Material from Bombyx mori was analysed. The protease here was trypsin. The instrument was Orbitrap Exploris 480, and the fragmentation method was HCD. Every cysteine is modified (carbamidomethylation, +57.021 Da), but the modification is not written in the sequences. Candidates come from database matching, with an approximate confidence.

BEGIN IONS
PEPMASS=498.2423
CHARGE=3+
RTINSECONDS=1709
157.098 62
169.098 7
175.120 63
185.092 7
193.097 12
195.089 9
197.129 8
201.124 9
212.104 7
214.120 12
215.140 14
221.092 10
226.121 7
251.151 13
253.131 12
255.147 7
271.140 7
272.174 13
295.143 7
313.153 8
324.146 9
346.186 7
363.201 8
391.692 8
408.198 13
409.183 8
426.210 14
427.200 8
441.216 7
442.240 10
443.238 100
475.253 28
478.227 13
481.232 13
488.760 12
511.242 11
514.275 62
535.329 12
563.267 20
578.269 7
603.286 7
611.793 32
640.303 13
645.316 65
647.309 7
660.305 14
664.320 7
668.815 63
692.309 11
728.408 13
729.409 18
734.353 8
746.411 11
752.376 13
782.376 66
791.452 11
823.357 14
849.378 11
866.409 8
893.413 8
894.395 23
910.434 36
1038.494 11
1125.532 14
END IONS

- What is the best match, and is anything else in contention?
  {"GVGGPSQQHMAPGNR": "99%"}

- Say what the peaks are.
  157.098  b2
169.098  AP internal
175.120  y1
185.092  PS internal
212.104  GGP internal
214.120  b3
226.121  APG internal
253.131  b4-H2O
271.140  b4
295.143  PSQ-H2O internal
313.153  PSQ internal
346.186  y3
391.692  y7^2+
426.210  y4-NH3
443.238  y4
511.242  y9-NH3^2+
514.275  y5
563.267  y10^2+
578.269  PSQQH internal
603.286  y11-NH3^2+
611.793  y11^2+
640.303  y12^2+
645.316  y6
660.305  y13-NH3^2+
668.815  y13^2+
782.376  y7
893.413  y8-NH3
910.434  y8
1038.494  y9
1125.532  y10

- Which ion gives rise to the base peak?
  It is y4 at m/z 443.238: the last 4 residues (PGNR), charge 1+.

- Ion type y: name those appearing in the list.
  y1, y3, y4, y5, y6, y7, y8, y9, y10, y11, y12 and y13.

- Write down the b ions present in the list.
  b2, b3 and b4.

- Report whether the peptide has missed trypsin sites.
  No.